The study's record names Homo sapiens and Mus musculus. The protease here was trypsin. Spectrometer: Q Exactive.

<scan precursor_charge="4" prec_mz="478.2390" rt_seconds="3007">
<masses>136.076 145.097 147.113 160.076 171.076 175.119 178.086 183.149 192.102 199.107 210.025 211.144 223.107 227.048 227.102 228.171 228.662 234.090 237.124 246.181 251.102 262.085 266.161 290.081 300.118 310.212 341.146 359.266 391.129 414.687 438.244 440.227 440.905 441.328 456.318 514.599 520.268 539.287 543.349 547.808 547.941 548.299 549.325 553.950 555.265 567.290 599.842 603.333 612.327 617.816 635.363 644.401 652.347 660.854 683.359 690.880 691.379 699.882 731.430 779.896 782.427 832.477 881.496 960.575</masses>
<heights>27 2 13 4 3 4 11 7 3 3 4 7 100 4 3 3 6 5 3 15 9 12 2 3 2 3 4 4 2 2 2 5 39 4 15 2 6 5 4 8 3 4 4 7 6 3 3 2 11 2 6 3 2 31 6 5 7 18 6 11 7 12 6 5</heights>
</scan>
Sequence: SYTC[Carbamidomethyl]EATHKTSTSPIVK
Confidence in the match: 0.99
Alternative assignments: none
PTMs: carbamidomethylation on C4
Molecular formula: C81H132N22O29S
Precursor error: +0.9 ppm
Share of listed intensity explained: 62%
Bond coverage: 15 of 16
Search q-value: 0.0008
Cleavage: one end was not made by the enzyme
Residues whose order the peaks leave open: S1-Y2
Annotation:
136.076 imm(Y)
147.113 y1
183.149 int. PI-CO
211.144 int. PI
223.107 a2
228.171 y2-H2O
228.662 y4^2
234.090 int. TC[Carbamidomethyl]-CO
246.181 y2
251.102 b2
262.085 int. TC[Carbamidomethyl]
266.161 int. HK
290.081 int. C[Carbamidomethyl]E
310.212 int. PIV
359.266 y3
391.129 int. TC[Carbamidomethyl]E
438.244 int. ATHK
456.318 y4
520.268 y14^3
543.349 y5
549.325 y10^2
553.950 y15^3
599.842 y11^2
635.363 y12^2
644.401 y6
690.880 y13-H2O^2
691.379 y13-H2O^2 M+1
699.882 y13^2
731.430 y7
779.896 y14^2
832.477 y8
960.575 y9